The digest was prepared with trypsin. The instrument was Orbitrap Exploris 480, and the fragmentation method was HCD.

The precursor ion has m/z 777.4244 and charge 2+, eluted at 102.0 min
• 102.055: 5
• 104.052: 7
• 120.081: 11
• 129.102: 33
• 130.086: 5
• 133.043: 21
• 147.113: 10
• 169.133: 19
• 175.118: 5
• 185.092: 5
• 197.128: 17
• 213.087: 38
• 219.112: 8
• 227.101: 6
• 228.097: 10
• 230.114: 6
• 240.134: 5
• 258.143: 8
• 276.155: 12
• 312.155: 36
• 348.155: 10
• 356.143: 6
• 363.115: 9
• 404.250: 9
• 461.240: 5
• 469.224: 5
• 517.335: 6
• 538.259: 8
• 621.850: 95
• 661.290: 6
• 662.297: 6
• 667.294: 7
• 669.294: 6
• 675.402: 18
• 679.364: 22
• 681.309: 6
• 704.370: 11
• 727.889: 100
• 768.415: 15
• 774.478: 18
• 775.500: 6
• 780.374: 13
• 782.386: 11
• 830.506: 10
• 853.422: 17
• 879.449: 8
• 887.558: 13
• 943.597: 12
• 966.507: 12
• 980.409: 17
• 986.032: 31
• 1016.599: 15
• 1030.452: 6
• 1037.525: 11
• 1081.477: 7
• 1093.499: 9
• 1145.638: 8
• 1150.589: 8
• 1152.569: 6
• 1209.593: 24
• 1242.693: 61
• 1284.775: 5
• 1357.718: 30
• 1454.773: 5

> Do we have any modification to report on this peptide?
None to report.

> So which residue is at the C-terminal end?
Lysine, symbol K.

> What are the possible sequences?
* VPDPEEIVSALKEK: 99%

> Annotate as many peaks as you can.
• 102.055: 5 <Imm-E>
• 104.052: 7 <?>
• 120.081: 11 <?>
• 129.102: 33 <y1-H2O>
• 130.086: 5 <y1-NH3>
• 133.043: 21 <?>
• 147.113: 10 <y1>
• 169.133: 19 <a2>
• 175.118: 5 <?>
• 185.092: 5 <int(PD-CO)>
• 197.128: 17 <b2>
• 213.087: 38 <int(PD)>
• 219.112: 8 <?>
• 227.101: 6 <int(PE)>
• 228.097: 10 <?>
• 230.114: 6 <?>
• 240.134: 5 <?>
• 258.143: 8 <y2-H2O>
• 276.155: 12 <y2>
• 312.155: 36 <b3>
• 348.155: 10 <?>
• 356.143: 6 <int(PEE)>
• 363.115: 9 <?>
• 404.250: 9 <y3>
• 461.240: 5 <?>
• 469.224: 5 <?>
• 517.335: 6 <y4>
• 538.259: 8 <?>
• 621.850: 95 <y11(2+)>
• 661.290: 6 <?>
• 662.297: 6 <?>
• 667.294: 7 <b6>
• 669.294: 6 <?>
• 675.402: 18 <y6>
• 679.364: 22 <y12(2+)>
• 681.309: 6 <int(PDPEEI)>
• 704.370: 11 <b13(2+)>
• 727.889: 100 <y13(2+)>
• 768.415: 15 <precursor-H2O(2+)>
• 774.478: 18 <y7>
• 775.500: 6 <?>
• 780.374: 13 <b7>
• 782.386: 11 <?>
• 830.506: 10 <?>
• 853.422: 17 <?>
• 879.449: 8 <b8>
• 887.558: 13 <y8>
• 943.597: 12 <?>
• 966.507: 12 <?>
• 980.409: 17 <?>
• 986.032: 31 <?>
• 1016.599: 15 <y9>
• 1030.452: 6 <?>
• 1037.525: 11 <?>
• 1081.477: 7 <?>
• 1093.499: 9 <?>
• 1145.638: 8 <y10>
• 1150.589: 8 <b11>
• 1152.569: 6 <?>
• 1209.593: 24 <?>
• 1242.693: 61 <y11>
• 1284.775: 5 <?>
• 1357.718: 30 <y12>
• 1454.773: 5 <y13>

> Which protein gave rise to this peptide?
3-methyl-2-oxobutanoate dehydrogenase (HMPREF2531_00793, A0A139LS65, Bacteroides intestinalis), residues 344 to 357 (shared; other genes: 2).

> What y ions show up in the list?
y1, y2, y3, y4, y6, y7, y8, y9, y10, y11, y12 and y13.

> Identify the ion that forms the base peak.
The peak at m/z 727.889 is the ion y13(2+), which here means the last 13 residues (PDPEEIVSALKEK), charge 2+.